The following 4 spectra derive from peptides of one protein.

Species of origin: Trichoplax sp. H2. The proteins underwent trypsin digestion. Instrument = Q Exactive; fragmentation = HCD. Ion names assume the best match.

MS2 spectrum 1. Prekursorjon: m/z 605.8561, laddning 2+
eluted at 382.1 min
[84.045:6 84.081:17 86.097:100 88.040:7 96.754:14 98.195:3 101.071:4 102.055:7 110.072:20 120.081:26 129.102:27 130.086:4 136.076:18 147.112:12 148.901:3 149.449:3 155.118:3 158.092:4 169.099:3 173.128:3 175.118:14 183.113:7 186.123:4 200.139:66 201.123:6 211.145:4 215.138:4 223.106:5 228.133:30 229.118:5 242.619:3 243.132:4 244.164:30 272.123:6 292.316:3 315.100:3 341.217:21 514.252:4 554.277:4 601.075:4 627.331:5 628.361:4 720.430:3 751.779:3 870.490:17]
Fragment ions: immonium E-H2O = 84.045; immonium K-NH3 = 84.081; immonium L/I = 86.097; immonium E = 102.055; y1-H2O = 129.102; y1-NH3 = 130.086; y1 = 147.112; a2 = 200.139; internal IP = 211.145; internal IE-CO = 215.138; b2 = 228.133; internal IE = 243.132; y2 = 244.164; internal AEA = 272.123; b3 = 341.217; y6 = 628.361; y8 = 870.490
What it could be:
  NLIEIAEAIPK, near certain, 98%

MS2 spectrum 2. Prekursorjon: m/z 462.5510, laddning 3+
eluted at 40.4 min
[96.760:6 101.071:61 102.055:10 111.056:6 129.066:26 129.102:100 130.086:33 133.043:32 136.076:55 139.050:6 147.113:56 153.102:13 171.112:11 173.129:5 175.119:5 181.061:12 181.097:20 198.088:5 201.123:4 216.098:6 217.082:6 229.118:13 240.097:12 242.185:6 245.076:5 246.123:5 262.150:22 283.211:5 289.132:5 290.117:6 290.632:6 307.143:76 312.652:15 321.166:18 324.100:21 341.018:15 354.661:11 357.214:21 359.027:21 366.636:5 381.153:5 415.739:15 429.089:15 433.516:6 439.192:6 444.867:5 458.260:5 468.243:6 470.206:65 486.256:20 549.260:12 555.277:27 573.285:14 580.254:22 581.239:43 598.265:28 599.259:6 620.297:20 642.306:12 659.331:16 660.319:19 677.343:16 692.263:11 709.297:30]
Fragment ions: immonium Q = 101.071; immonium E = 102.055; y1-H2O = 129.102; y1-NH3 = 130.086; immonium C(cam) = 133.043; immonium Y = 136.076; y1 = 147.113; internal SQ-H2O = 198.088; internal LD-CO = 201.123; internal SQ = 216.098; internal ES = 217.082; internal LD = 229.118; b2 = 242.185; internal DE = 245.076; y2-H2O = 289.132; y2-NH3 = 290.117; y2 = 307.143; internal YC[Carbamidomethyl] = 324.100; b3 = 357.214; a4 = 458.260; b4-H2O = 468.243; y3 = 470.206; b4 = 486.256; b5-H2O = 555.277; b5 = 573.285; y4-H2O = 580.254; y4-NH3 = 581.239; y4 = 598.265; b6-H2O = 642.306; b6 = 660.319; y5-NH3 = 709.297
What it could be:
  KLDESSQQYC[Carbamidomethyl]K, near certain, 99%

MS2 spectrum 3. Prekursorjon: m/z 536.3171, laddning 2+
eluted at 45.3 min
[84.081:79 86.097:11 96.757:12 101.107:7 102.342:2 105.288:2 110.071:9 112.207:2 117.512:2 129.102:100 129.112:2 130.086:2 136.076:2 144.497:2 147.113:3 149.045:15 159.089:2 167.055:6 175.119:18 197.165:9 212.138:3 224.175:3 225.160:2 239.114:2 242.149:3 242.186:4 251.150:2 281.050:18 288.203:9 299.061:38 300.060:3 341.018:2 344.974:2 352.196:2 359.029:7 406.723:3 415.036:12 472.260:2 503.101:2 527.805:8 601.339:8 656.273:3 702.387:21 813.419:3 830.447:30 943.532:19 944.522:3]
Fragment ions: immonium K-NH3 = 84.081; immonium L/I = 86.097; a1 = 101.107; immonium R = 129.112; y1 = 175.119; b2-H2O = 224.175; b2-NH3 = 225.160; b2 = 242.186; y2 = 288.203; y7-H2O^2+ = 406.723; precursor-NH3^2+ = 527.805; y5 = 601.339; y6 = 702.387; y7-NH3 = 813.419; y7 = 830.447; y8 = 943.532
What it could be:
  KLQTNAQLR, near certain, 99%

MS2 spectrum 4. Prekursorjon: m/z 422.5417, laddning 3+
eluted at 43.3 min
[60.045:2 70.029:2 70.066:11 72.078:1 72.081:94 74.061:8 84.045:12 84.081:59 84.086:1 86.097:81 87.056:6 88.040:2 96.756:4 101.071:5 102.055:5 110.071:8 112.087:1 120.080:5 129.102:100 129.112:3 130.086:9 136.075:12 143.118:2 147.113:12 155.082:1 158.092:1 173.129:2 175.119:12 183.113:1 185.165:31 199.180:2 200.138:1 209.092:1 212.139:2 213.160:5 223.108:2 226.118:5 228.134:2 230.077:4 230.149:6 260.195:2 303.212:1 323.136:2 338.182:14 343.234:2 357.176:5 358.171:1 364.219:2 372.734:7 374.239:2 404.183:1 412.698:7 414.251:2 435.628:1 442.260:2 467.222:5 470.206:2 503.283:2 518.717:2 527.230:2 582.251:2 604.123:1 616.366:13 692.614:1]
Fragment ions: immonium V = 72.081; immonium E-H2O = 84.045; immonium K-NH3 = 84.081; immonium L/I = 86.097; immonium N = 87.056; immonium D = 88.040; immonium E = 102.055; immonium R-NH3 = 112.087; immonium R = 129.112; immonium Y = 136.075; y1-NH3 = 158.092; y1 = 175.119; a2 = 185.165; internal LN-CO = 200.138; b2 = 213.160; internal LN = 228.134; internal ND = 230.077; y2 = 338.182; internal NDK = 358.171; y6-NH3^2+ = 404.183; y6^2+ = 412.698; y3 = 467.222; y7^2+ = 470.206; y8-NH3^2+ = 518.717; y8^2+ = 527.230; y4 = 582.251
What it could be:
  VLNDKNDEYR, near certain, 99%

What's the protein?
TOG domain-containing protein (TRIADDRAFT_51271, B3RI53, Trichoplax adhaerens).

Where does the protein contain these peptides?
VLNDKNDEYR (64-73), KLDESSQQYCK (74-84), NLIEIAEAIPK (233-243), KLQTNAQLR (785-793).

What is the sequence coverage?
Coverage 4% (41/1058 residues).